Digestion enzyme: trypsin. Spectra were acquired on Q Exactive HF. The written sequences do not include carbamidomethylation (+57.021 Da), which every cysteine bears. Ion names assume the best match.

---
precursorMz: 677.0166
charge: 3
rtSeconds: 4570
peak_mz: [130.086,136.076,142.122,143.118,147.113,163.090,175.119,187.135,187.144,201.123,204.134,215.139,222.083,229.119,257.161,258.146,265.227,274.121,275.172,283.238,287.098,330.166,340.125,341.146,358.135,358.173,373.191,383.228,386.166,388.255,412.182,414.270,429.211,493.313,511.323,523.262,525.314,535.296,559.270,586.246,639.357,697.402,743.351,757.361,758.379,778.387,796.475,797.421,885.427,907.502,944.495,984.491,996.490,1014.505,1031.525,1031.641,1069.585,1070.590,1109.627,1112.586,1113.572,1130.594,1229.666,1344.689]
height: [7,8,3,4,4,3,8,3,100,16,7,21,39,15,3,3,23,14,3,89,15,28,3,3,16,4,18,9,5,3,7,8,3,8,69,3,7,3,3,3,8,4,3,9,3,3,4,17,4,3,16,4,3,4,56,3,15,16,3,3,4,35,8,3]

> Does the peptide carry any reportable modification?
No.

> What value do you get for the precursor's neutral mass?
Neutral mass: 2028.028 Da; formula: (m/z − 1.00728) × 3.

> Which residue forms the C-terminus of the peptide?
Lysine [K].

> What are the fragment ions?
mz,ion
147.11,y1 +K
275.17,y2 +Q
388.26,y3 +L
525.31,y4 +H
639.36,y5 +N
797.42,y7 +SA
944.50,y8 +F
1031.53,y9 +S
1130.59,y10 +V
1229.67,y11 +V
1344.69,y12 +D
758.38,y14(2+) +GN
215.14,b2 +TL
330.17,b3 +D
130.09,y1-NH3
257.16,y2-H2O
258.15,y2-NH3
1014.51,y9-NH3
1112.59,y10-H2O
1113.57,y10-NH3
187.14,a2
201.12,int. LD-CO
229.12,int. LD
287.10,int. GND
358.14,int. AGND
386.17,int. GNDV

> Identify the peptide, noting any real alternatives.
TLDLAGNDVVSFSANHLQK
How sure: 99%

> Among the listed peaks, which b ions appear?
b2 and b3.

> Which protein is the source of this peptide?
Dolichyl-diphosphooligosaccharide--protein glycosyltransferase subunit 2 (KK1_041304, A0A151R4S8), residues 471 to 489.

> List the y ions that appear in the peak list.
y1, y2, y3, y4, y5, y7, y8, y9, y10, y11, y12 and y14.

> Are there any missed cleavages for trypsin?
No missed sites.